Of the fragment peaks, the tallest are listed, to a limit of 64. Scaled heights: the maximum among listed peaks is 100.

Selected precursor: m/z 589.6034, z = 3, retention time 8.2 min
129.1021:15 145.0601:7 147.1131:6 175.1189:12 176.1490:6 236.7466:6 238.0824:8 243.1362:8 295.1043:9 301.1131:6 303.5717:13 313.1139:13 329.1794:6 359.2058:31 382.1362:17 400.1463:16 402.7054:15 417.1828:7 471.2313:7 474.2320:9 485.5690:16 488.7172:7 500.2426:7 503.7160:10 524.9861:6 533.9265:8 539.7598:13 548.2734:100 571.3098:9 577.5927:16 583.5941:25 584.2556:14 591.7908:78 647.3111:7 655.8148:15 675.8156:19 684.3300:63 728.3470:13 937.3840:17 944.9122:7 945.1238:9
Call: [Gln->pyro-Glu]-QGSGSGQSPGHGQRGSGSR, probability 0.90
PTMs: cyclisation to pyroglutamate on the N-terminus
Monoisotopic mass: 1765.7840 Da
Share of listed intensity explained: 63%
Protein: Hornerin (HRNR, Q86YZ3)
Precursor neutral mass: 1765.788 Da
Stretches of unproven order: Q1-G4, P9-G10, G12-S18
Peak annotations: {"145.0601": "internal GS", "175.1189": "y1", "238.0824": "b3-H2O", "295.1043": "b4-H2O", "313.1139": "b4", "382.1362": "b5-H2O", "400.1463": "b5", "402.7054": "y8++", "471.2313": "y9++", "539.7598": "y11-NH3++", "548.2734": "y11++", "583.5941": "parent-H2O+++", "591.7908": "y12++", "647.3111": "y13-NH3++", "655.8148": "y13++", "675.8156": "y14-NH3++", "684.3300": "y14++"}

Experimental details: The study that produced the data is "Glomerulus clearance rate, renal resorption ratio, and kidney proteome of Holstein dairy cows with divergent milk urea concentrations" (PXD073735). The sample analysed here came from Bos taurus. Conditions of this sample: strain: German Holstein; material: kidney cortex and medulla; medium: total mixed ration, 15% crude protein. The proteins had been digested by trypsin. Which instrument? Q Exactive HF.